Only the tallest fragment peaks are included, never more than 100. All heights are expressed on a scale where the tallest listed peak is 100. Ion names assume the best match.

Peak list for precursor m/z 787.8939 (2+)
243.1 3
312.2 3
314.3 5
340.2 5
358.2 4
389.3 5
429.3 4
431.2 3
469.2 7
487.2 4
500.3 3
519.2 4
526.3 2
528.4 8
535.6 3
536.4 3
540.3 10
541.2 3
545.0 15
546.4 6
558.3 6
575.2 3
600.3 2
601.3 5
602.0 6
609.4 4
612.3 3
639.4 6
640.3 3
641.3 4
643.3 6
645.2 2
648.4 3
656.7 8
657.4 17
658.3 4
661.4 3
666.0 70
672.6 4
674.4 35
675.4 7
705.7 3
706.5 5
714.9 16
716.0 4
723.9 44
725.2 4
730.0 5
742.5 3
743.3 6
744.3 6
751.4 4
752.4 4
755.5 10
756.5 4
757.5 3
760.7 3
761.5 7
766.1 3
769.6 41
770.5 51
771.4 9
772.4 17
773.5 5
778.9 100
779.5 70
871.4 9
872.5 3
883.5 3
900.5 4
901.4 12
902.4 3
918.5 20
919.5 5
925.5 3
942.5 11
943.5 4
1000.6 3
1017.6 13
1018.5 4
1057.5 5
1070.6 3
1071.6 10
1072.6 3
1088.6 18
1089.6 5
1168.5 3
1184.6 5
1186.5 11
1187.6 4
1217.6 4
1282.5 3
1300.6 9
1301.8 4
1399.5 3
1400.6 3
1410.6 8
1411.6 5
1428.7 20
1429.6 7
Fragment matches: 340.2 b3-H2O, 358.2 b3, 389.3 y3, 469.2 b4-H2O, 487.2 b4, 540.3 b5-H2O, 541.2 b5-H2O isotope, 545.0 y9++, 558.3 b5, 639.4 b6-H2O, 640.3 b6-H2O isotope, 657.4 b6 or y5-NH3, 666.0 y11++, 674.4 y5, 675.4 y5 isotope, 772.4 y6-NH3, 773.5 y6-NH3 isotope, 778.9 prec-H2O++, 883.5 b8-H2O, 900.5 y7-H2O, 901.4 b8, 902.4 b8 isotope, 918.5 y7, 919.5 y7 isotope, 1000.6 y8-NH3, 1017.6 y8, 1018.5 y8 isotope, 1057.5 b9, 1070.6 y9-H2O, 1071.6 y9-NH3, 1072.6 y9-NH3 isotope, 1088.6 y9, 1089.6 y9 isotope, 1168.5 b10-H2O, 1186.5 b10, 1187.6 b10 isotope, 1217.6 y10, 1282.5 b11-H2O, 1300.6 b11, 1301.8 b11 isotope, 1410.6 b12-H2O, 1428.7 b12, 1429.6 b12 isotope
Best hit: EDLEAVEDRENKK (very high)
PTMs: none; Precursor mass error: +9.4 ppm; Measured neutral mass: 1573.773 Da

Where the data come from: The sample: run type: standard; material: synthetic tryptic peptide pool. These are CID spectra acquired on Orbitrap Fusion ETD. The fragment scans are low resolution (about ±0.5 m/z). Sample: chemically synthesised peptides.